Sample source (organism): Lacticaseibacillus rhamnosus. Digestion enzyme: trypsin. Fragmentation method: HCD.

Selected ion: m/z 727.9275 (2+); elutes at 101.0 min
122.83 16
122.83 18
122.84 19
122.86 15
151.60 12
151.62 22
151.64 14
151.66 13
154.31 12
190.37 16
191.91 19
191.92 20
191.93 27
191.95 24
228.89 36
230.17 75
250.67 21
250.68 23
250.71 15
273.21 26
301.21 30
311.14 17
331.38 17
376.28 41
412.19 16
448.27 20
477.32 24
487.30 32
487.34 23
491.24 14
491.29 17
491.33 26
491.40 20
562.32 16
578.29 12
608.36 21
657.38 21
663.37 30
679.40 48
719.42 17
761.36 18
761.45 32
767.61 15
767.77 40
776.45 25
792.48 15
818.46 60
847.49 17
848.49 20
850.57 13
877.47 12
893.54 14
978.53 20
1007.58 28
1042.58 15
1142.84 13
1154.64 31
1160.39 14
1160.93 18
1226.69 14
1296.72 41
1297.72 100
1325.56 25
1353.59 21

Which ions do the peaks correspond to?
230.17 [tag ion] | 679.40 [y4] | 376.28 [y1] | 1154.64 [y8] | 663.37 [b4] | 301.21 [b1] | 1007.58 [y7] | 273.21 [a1] | 776.45 [b5] | 477.32 [y2] | 608.36 [y3] | 448.27 [b2] | 978.53 [b7] | 719.42 [precursor-NH3^2] | 847.49 [b6] | 562.32 [b3] | 792.48 [y5] | 893.54 [y6]

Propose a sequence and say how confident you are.
[TMT6plex]-AFNTIAMTK[TMT6plex] [99%]